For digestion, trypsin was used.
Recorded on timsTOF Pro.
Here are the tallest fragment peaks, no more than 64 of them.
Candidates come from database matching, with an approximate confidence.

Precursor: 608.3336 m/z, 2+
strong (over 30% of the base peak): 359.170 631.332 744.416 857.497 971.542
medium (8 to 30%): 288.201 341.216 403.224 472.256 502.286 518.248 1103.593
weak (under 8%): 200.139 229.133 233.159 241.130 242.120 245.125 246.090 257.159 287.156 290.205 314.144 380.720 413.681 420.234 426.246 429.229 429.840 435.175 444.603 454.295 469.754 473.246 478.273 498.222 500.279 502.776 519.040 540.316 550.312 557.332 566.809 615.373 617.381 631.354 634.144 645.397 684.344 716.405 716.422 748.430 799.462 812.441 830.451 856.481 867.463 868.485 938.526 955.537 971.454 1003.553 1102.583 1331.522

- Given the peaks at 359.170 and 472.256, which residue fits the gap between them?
  The distance between the peaks is 113.086, which fits the residue mass of leucine or isoleucine (L/I), 113.084.

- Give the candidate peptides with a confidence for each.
  LMNLLIDDIR
Confidence: 99%

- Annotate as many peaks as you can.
  245.13 b2, 246.09 int(MN), 288.20 y2, 341.22 int(NLL), 359.17 b3, 403.22 y3, 454.30 int(NLLI), 472.26 b4, 518.25 y4, 631.33 y5, 744.42 y6, 857.50 y7, 971.54 y8, 1102.58 y9

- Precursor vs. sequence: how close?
  The deviation from the calculated m/z of 608.3419 is -13.7 ppm.

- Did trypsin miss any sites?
  Missed sites: 0.

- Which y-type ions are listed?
  y2, y3, y4, y5, y6, y7, y8 and y9.